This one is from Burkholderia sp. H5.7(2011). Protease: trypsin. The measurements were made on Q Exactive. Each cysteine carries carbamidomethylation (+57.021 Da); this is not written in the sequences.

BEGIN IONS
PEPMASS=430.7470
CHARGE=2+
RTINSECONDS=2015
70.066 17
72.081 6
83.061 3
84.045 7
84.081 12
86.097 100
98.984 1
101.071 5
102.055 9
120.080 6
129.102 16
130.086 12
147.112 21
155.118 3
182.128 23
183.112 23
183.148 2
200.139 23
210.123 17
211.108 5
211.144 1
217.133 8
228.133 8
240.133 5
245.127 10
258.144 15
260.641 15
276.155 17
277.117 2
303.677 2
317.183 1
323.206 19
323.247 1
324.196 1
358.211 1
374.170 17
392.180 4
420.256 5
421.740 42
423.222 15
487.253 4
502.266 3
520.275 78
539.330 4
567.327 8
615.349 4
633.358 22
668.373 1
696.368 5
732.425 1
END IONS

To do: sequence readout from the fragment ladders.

The precursor's neutral mass is 859.479 Da, given m/z 430.7470 and charge 2+.

Beginning at water plus a proton (19.018), read the y ions from the C-terminus:
y1 147.112: +128.094 = K
y2 276.155: +129.043 = E
y3 423.222: +147.067 = F
y4 520.275: +97.053 = P
y5 633.358: +113.083 = L/I
y6 732.425: +99.067 = V
Difference between MH+ and the last y ion: 128.06 = Q

Peptide matched to the spectrum: QVLPFEK, computed mass 859.480 Da. The masses do not tell L from I, so that choice is not read from the ladders.

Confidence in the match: 99%
Fragment assignments: 70.066 [P immonium], 72.081 [V immonium], 84.045 [E-H2O immonium], 84.081 [K-NH3 immonium], 86.097 [L/I immonium], 101.071 [a1+], 102.055 [E immonium], 120.080 [F immonium], 129.102 [y1-H2O+], 130.086 [y1-NH3+], 147.112 [y1+], 183.148 [int LP-CO], 200.139 [a2+], 210.123 [b2-H2O+], 211.108 [b2-NH3+], 211.144 [int LP], 217.133 [int PF-CO], 228.133 [b2+], 245.127 [int PF], 258.144 [y2-H2O+], 260.641 [y4++], 276.155 [y2+], 277.117 [int FE], 317.183 [y5++], 323.206 [b3-H2O+], 358.211 [int LPF], 374.170 [int PFE], 420.256 [b4-H2O+], 421.740 [p-H2O++], 423.222 [y3+], 487.253 [int LPFE], 502.266 [y4-H2O+], 520.275 [y4+], 567.327 [b5-H2O+], 615.349 [y5-H2O+], 633.358 [y5+], 696.368 [b6-H2O+], 732.425 [y6+]